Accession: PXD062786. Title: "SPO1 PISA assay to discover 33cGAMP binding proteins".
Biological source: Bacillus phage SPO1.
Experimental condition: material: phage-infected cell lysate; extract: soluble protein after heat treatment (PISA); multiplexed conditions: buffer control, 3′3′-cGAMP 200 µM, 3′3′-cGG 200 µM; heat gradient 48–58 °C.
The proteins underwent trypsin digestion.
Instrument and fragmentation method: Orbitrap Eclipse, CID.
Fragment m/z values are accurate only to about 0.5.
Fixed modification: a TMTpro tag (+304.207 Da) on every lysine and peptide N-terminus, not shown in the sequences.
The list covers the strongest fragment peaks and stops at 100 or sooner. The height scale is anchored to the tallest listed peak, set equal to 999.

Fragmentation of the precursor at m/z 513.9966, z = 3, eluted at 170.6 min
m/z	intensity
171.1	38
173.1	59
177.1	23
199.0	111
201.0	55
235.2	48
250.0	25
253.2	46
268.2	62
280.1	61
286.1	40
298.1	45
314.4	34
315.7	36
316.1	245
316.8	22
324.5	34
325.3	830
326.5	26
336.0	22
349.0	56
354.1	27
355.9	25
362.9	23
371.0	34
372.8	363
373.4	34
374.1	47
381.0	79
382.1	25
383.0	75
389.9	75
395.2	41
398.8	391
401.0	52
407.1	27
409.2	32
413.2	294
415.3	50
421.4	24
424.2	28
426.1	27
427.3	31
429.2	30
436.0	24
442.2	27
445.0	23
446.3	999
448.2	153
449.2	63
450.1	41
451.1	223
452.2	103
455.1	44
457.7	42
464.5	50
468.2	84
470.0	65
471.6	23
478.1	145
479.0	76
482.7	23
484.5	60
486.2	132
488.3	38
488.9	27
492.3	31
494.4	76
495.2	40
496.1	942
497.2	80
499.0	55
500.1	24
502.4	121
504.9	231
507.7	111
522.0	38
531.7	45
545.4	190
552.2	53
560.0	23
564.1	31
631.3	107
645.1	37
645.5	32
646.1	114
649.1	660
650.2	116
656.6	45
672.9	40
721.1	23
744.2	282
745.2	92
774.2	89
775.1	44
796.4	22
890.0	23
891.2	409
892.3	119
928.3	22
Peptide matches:
1. ILNVFPTK, 0.99
Modifications: only the fixed ones | Precursor error: -0.1 ppm | Measured neutral mass: 1538.968 Da
Fragment ions: {"325.3": "y3++", "372.8": "b4++", "398.8": "y4++", "446.3": "b5++", "448.2": "y5++", "451.1": "y1", "496.1": "y6-H2O++", "504.9": "y6++", "545.4": "b7++", "552.2": "y2", "631.3": "y3-H2O", "649.1": "y3", "650.2": "y3 M+1", "744.2": "b4", "745.2": "b4 M+1", "796.4": "y4", "891.2": "b5", "892.3": "b5 M+1"}